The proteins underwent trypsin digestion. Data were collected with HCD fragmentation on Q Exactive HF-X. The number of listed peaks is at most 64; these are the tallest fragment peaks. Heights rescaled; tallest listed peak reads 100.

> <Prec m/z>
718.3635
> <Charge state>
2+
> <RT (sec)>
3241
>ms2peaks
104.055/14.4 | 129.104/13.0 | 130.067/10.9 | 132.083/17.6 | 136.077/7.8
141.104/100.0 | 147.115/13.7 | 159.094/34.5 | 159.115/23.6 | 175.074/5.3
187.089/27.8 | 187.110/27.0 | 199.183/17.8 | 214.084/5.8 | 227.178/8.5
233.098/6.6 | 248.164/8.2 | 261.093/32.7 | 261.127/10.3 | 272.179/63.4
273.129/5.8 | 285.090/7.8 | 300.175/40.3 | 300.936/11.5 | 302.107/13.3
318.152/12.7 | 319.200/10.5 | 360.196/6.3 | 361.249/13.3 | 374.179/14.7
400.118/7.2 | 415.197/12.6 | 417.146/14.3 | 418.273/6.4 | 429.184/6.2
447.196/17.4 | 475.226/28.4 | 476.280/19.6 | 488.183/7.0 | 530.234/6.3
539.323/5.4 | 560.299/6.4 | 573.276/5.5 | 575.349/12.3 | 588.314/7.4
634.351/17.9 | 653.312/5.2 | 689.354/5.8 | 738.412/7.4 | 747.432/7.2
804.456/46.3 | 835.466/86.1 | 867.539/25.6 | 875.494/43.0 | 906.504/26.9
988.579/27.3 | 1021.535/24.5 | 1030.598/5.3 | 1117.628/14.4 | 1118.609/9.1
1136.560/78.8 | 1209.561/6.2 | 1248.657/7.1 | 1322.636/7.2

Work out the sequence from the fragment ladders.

For precursor m/z 718.3635 and charge 2+: neutral mass 1434.712 Da.

Reading from the C-terminal end, the y series starts at water plus a proton (19.018):
y1 147.115: +128.097 = K
y2 248.164: +101.049 = T
y3 361.249: +113.085 = L/I
y4 476.280: +115.031 = D
y5 575.349: +99.069 = V
y6 738.412: +163.063 = Y
y7 835.466: +97.054 = P
y8 906.504: +71.038 = A
y9 1021.535: +115.031 = D
y10 1136.560: +115.025 = D
y11 1322.636: +186.076 = W
How far from the last y ion to MH+? 113.08 = L/I

b-ion ladder, read starting at the N-terminus, from a single proton (1.007):
b2 300.175: +299.168 = tentatively L/I + W, order unknown
b4 530.234: +230.059 = possibly D + D

The spectrum matches LWDDAPYVDLTK, whose calculated mass is 1434.703 Da. Caveat: nothing in these steps tells L from I.

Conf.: fairly high
Fragment annotation: 129.104 is y1-H2O | 136.077 is immonium Y | 147.115 is y1 | 159.094 is immonium W | 248.164 is y2 | 272.179 is a2 | 300.175 is b2 | 360.196 is int PYV | 361.249 is y3 | 417.146 is int WDD | 475.226 is int PYVD | 476.280 is y4 | 488.183 is int WDDA | 530.234 is b4 | 575.349 is y5 | 588.314 is int PYVDL | 653.312 is y11-NH3++ | 738.412 is y6 | 835.466 is y7 | 906.504 is y8 | 1021.535 is y9 | 1136.560 is y10 | 1322.636 is y11
Probable second peptide in the scan: SVMELAGITDVTAK/2 at m/z 717.89, with 187.110 is b2 | 318.152 is b3 | 319.200 is y3 | 418.273 is y4 | 447.196 is b4 | 634.351 is y6 | 747.432 is y7 | 804.456 is y8 | 875.494 is y9 | 988.579 is y10 | 1117.628 is y11